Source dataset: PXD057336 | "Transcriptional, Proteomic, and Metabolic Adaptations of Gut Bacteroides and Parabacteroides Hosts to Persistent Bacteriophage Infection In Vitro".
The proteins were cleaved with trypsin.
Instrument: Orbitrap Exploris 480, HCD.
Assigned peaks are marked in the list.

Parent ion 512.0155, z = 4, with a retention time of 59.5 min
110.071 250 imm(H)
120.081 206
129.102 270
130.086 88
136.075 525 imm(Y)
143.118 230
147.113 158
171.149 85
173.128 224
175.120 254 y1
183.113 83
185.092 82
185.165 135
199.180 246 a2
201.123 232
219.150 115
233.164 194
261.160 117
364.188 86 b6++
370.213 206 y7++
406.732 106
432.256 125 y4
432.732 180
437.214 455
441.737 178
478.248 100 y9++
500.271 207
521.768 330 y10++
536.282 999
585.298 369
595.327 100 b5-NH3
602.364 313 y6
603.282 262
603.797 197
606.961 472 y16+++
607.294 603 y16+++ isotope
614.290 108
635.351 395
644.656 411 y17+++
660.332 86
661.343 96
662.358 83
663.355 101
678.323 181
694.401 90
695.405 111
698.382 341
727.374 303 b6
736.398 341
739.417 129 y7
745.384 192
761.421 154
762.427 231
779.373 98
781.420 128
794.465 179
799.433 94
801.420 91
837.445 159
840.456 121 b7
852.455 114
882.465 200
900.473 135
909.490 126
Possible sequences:
1. LLDRNDLYSSEHGIGSIR [confident]
Mods: none
Calculated mass: 2044.0338 Da
Mass error: -0.4 ppm
Intensity explained: 34%
Bond coverage: 10 of 17
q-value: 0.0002
Neutral mass: 2044.033 Da
Probable second peptide in the scan: KAQEAGITTVVFDR, charge 3, m/z 512.28; its peaks: y3 437.214 | y4 536.282 | b6 585.298 | y5 635.351 | b7 698.382 | y6 736.398 | b8 799.433 | y7 837.445 | b9 900.473